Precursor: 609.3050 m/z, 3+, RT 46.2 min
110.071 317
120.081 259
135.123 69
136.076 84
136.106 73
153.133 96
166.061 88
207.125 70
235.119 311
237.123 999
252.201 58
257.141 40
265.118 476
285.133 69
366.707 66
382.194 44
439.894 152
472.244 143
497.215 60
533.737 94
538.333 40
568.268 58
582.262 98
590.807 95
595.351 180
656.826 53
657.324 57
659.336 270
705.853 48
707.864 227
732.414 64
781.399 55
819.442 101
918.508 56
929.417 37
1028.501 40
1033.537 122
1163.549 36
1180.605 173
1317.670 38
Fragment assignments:
153.133  y1
252.201  y2
538.333  y5
595.351  y6
732.414  y7
366.707  y7++
819.442  y8
918.508  y9
1033.537  y10
1180.605  y11
590.807  y11++
1317.670  y12
659.336  y12++
707.864  y13++
472.244  y13+++
781.399  y14++
265.118  b2
135.123  y1-H2O
136.106  y1-NH3
237.123  a2
207.125  PH-CO internal
235.119  PH internal
257.141  HF-CO internal
285.133  HF internal
497.215  PHFD internal
110.071  immonium H
120.081  immonium F
136.076  immonium Y
Likeliest peptide: TYFPHFDVSHGSAQVK[Label:13C(6)] [99%]
Mods: a heavy SILAC label on K16 | Molecular formula: C78[13C]6H118N22O24 | Precursor mass error: +2.2 ppm | Intensity explained: 85% | Cleavages seen: 12 of 15 | Precursor neutral mass: 1824.893 Da

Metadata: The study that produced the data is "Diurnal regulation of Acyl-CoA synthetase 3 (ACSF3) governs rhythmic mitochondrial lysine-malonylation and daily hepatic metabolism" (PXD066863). Source organism: Mus musculus. Proteolysis: trypsin. Fragmentation by HCD; spectra measured on Orbitrap Exploris 480.